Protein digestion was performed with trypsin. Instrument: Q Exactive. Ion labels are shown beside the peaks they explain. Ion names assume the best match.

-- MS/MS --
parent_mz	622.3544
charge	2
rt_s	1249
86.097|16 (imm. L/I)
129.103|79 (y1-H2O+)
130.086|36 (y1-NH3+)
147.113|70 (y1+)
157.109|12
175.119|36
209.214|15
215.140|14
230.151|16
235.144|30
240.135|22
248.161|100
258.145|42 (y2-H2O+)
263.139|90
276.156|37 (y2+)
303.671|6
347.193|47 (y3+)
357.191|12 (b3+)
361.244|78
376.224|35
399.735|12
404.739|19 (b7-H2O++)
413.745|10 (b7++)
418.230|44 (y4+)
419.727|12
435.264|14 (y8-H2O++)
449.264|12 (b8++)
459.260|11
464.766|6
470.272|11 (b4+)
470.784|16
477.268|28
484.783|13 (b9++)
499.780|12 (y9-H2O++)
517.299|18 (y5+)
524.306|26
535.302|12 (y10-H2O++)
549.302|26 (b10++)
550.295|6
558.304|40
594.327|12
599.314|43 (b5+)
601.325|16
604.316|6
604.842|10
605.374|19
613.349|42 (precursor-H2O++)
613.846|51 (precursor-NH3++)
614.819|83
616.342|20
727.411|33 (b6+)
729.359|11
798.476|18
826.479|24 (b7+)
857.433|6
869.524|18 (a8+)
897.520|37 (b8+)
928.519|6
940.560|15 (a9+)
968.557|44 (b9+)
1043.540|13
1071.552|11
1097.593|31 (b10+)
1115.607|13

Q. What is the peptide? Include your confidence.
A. RAELEKVAAEK
Confidence: very high

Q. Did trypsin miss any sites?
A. The chain stayed uncut after R1 and K6, which makes 2.

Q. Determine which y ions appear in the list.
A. y1, y2, y3, y4 and y5.

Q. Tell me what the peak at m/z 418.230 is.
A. For m/z 418.230, the assignment is y4+: the last 4 residues (AAEK), charge 1+.

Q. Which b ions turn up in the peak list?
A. b3, b4, b5, b6, b7, b8, b9 and b10.